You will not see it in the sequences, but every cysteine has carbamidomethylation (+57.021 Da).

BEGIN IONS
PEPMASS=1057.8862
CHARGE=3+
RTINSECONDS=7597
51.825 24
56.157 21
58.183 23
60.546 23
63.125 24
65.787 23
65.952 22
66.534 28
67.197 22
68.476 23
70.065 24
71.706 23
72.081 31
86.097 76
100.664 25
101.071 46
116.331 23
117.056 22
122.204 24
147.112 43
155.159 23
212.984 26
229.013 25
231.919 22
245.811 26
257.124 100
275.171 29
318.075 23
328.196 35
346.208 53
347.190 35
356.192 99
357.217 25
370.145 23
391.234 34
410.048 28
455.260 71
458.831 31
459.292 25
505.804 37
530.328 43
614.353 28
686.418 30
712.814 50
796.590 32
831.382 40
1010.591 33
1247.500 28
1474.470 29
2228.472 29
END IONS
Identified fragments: y(1) +K at 147.112 | y(2) +Q at 275.171 | y(3) +A at 346.208 | y(4) +L at 459.292 | y(5) +A at 530.328 | y(7) +GV at 686.418 | y(11) at 1010.591 | y(11)^2 at 505.804 | b(8) at 831.382 | y(3)-H2O at 328.196 | int. GAQ at 257.124 | int. VGAQ at 356.192 | P immonium at 70.065 | V immonium at 72.081 | L/I immonium at 86.097 | Q immonium at 101.071
Assignment: GGSMHIFTPSFFGGNGIVGAQVPVGAGVALAQK
Posterior probability: 90%
Lower-ranked matches: nothing close
Elemental formula: C144H223N39O40S; Error: +1.0 ppm; Intensity explained: 44%; Bond coverage: 8 of 32; From protein: Pyruvate dehydrogenase E1 component subunit alpha (CNAG_07660, J9VTB3); Observed mass: 3170.637 Da; Residues whose order the peaks leave open: G1-T8, P9-V22, P23-A26, G27-V28

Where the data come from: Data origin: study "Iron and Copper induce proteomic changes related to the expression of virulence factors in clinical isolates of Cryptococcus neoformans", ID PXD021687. Biological source: Cryptococcus neoformans VNI. Sample details: strain: clinical isolate 2807 (VNI); material: cytoplasmic protein extract of yeast cells; medium: minimal medium. Protease for the digest: trypsin. The instrument used was Q Exactive HF.